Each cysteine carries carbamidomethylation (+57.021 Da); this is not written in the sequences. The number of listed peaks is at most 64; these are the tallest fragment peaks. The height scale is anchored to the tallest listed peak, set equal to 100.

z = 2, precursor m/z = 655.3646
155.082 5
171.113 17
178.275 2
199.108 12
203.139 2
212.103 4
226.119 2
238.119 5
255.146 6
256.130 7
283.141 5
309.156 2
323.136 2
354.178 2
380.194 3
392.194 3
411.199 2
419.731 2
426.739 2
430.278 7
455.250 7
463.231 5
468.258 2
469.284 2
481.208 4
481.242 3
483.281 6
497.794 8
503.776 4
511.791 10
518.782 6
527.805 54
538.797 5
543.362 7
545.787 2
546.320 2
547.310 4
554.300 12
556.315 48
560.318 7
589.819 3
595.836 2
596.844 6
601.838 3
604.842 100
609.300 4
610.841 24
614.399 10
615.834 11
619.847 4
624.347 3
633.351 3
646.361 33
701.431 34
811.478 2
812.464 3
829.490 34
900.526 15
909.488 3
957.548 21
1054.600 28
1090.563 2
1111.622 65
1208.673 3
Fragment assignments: 155.082 = internal PG, 171.113 = a2, 199.108 = b2, 203.139 = y2, 212.103 = internal GPG, 226.119 = internal PGA, 238.119 = b3-H2O, 256.130 = b3, 283.141 = internal GPGA, 309.156 = internal PGPG, 354.178 = internal PGAQ, 380.194 = internal PGPGA, 392.194 = b5-H2O, 430.278 = y4, 463.231 = b6-H2O, 481.242 = b6, 518.782 = b11²⁺, 527.805 = y11²⁺, 543.362 = y5, 545.787 = b12-NH3²⁺, 547.310 = y12-H2O²⁺, 554.300 = b12²⁺, 556.315 = y12²⁺, 595.836 = y13-H2O²⁺, 601.838 = b13-H2O²⁺, 604.842 = y13²⁺, 609.300 = b7, 610.841 = b13²⁺, 614.399 = y6, 646.361 = prec-H2O²⁺, 701.431 = y7, 811.478 = y8-H2O, 812.464 = y8-NH3, 829.490 = y8, 900.526 = y9, 957.548 = y10, 1054.600 = y11, 1090.563 = b12-NH3, 1111.622 = y12, 1208.673 = y13
Ranking:
#1 TPGPGAQSALRALA (0.99)
PTMs: none
Molecular formula: C56H96N18O18
Calculated mass: 1308.7150 Da
Precursor mass error: -0.3 ppm
Measured neutral mass: 1308.715 Da
Cleavage: one end was not made by the enzyme
Order taken from the database: none

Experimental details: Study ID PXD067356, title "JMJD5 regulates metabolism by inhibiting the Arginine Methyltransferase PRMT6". The study covers Homo sapiens and Mus musculus. Recorded for this sample: genotype: JMJD5 catalytically dead mutant. Digestion was done with trypsin. Instrument: Orbitrap Fusion Lumos (fragmentation by HCD).